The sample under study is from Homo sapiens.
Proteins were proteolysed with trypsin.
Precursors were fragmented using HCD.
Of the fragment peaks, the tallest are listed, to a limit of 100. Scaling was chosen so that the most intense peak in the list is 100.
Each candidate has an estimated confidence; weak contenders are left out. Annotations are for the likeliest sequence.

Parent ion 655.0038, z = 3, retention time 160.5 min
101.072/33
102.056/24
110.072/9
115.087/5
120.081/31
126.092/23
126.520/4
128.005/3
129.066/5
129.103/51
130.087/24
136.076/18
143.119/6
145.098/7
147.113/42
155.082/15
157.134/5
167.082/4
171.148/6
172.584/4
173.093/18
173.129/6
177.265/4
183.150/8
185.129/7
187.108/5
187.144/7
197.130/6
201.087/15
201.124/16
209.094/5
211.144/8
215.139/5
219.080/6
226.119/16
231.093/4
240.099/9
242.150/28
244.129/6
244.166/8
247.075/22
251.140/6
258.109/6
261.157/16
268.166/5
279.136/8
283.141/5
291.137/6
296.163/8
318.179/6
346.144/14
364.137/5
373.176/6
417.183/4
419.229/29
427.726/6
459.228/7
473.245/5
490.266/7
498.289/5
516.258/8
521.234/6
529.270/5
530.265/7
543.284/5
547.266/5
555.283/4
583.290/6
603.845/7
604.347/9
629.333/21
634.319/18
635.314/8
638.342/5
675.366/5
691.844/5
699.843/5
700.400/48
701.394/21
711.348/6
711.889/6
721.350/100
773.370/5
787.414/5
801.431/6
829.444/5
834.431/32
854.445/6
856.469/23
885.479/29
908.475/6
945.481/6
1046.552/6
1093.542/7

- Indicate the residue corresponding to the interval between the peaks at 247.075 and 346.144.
  Peak-to-peak difference 99.069; matches valine (V), residue mass 99.068.

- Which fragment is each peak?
    721.350 y_7
  129.103 y_1-H2O
  147.113 y_1
  101.072 Imm-Q
  834.431 y_8
  419.229 y_4
  102.056 Imm-E
  130.087 y_1-NH3
  126.092 Imm-K(ac)-NH3
  247.075 b_2
  629.333 b_5
  634.319 y_6
  261.157 y_2
  346.144 b_3
  530.265 y_5-NH3
  459.228 b_4
  427.726 b_8-H2O++
  244.129 y_2-NH3
  318.179 y_3
  854.445 b_8-H2O
  219.080 a_2
  143.119 Imm-K(ac)
  529.270 y_5-H2O

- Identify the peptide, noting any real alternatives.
  MDVLK[Acetyl]ATAEQISSQTGNK (probable, 90%); [Acetyl]-MDVLKATAEQISSQTGNK (outside chance, 10%)
These differ only in where the modification sits.

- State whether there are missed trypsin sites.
  No.